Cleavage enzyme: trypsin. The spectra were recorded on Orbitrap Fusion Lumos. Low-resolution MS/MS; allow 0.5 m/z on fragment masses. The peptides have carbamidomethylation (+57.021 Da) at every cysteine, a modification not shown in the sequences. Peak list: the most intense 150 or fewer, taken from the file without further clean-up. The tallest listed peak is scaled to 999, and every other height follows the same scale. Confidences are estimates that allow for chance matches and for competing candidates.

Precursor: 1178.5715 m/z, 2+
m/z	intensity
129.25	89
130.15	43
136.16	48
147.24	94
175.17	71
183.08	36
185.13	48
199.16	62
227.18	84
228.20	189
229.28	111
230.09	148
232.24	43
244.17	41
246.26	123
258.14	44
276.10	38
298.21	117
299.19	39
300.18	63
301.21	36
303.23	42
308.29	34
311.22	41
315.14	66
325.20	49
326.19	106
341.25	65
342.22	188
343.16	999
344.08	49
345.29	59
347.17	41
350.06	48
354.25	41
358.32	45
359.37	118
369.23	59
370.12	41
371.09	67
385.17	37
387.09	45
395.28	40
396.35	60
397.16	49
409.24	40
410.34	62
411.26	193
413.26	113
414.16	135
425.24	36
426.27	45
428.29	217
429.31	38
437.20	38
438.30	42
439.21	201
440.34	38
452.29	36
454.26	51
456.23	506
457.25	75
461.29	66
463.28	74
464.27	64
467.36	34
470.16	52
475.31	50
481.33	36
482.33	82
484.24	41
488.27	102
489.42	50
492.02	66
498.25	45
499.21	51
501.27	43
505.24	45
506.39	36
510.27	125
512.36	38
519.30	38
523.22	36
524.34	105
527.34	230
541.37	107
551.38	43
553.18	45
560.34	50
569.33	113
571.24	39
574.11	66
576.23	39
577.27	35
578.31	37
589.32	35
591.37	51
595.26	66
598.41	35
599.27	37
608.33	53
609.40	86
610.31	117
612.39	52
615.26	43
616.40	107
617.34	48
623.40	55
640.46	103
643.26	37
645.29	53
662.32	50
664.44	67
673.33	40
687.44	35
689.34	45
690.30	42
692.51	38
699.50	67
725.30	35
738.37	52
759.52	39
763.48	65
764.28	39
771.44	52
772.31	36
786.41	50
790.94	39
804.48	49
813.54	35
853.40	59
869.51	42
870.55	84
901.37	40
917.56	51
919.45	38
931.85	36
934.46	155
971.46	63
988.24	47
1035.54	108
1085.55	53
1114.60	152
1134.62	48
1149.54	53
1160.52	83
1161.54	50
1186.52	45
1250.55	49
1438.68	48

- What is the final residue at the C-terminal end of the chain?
  K, that is, lysine.

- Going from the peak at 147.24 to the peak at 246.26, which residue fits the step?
  The spacing comes out at 99.02. That corresponds to valine (V), residue mass 99.07.

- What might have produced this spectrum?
  1. LNDLLAYDSTTNTGNM[Oxidation]QELVK, very strong, 99%

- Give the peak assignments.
  136.16 -> Y immonium | 147.24 -> y1+ | 228.20 -> b2+ | 246.26 -> y2+ | 315.14 -> a3+ | 325.20 -> b3-H2O+ | 326.19 -> b3-NH3+ | 341.25 -> y3-H2O+ | 342.22 -> y3-NH3+ | 343.16 -> b3+ | 359.37 -> y3+ | 428.29 -> a4+ | 438.30 -> b4-H2O+ | 439.21 -> b4-NH3+ | 440.34 -> b4-NH3+ isotope | 456.23 -> b4+ | 457.25 -> b4+ isotope | 488.27 -> y4+ | 541.37 -> a5+ | 551.38 -> b5-H2O+ | 569.33 -> b5+ | 598.41 -> y5-H2O+ | 612.39 -> a6+ | 616.40 -> y5+ | 617.34 -> y5+ isotope | 623.40 -> b6-NH3+ | 640.46 -> b6+ | 763.48 -> y6+ | 786.41 -> b7-NH3+ | 901.37 -> b8-NH3+ | 934.46 -> y8+ | 1035.54 -> y9+ | 1149.54 -> y10+ | 1250.55 -> y11+ | 1438.68 -> y13+

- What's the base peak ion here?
  You are looking at b3+ at m/z 343.16, which corresponds to the first 3 residues (LND), charge 1+.

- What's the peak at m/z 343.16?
  The peak at m/z 343.16 is the ion b3+, which here means the first 3 residues (LND), charge 1+.

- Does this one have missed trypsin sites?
  The peptide contains none.

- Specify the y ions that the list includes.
  y1, y2, y3, y4, y5, y6, y8, y9, y10, y11 and y13.